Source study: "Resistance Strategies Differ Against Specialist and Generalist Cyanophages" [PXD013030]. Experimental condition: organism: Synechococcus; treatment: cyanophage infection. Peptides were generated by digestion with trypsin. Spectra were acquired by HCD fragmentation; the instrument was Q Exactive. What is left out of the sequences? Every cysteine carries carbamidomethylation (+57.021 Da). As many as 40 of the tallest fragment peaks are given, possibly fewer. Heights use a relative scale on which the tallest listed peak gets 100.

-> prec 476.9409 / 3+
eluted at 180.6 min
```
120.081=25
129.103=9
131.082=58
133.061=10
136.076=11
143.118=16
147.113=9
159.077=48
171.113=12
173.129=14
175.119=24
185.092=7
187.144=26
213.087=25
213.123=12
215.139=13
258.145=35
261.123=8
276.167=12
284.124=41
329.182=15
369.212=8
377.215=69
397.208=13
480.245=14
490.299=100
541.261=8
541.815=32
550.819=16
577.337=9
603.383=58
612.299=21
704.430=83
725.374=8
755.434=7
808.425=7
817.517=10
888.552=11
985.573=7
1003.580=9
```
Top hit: SAVAPDALTLLTTR - 99%
PTMs: none | Share of listed intensity explained: 85% | Backbone bonds with an ion: 12 of 13 | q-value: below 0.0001 | Neutral mass: 1427.801 Da | Order not fixed by the main ion series: S1-A2
Marked peaks:
131.08,a2
143.12,internal AV-CO
159.08,b2
171.11,internal AV
175.12,y1
185.09,internal PD-CO
187.14,internal LT-CO
213.09,internal PD
215.14,internal LT
258.15,b3
276.17,y2
284.12,internal APD
329.18,b4
377.22,y3
397.21,internal PDAL
490.30,y4
541.26,b6
541.82,y10-H2O++
550.82,y10++
577.34,y11-H2O++
603.38,y5
612.30,b7
704.43,y6
808.43,b9-H2O
817.52,y7
888.55,y8
985.57,y9-H2O
1003.58,y9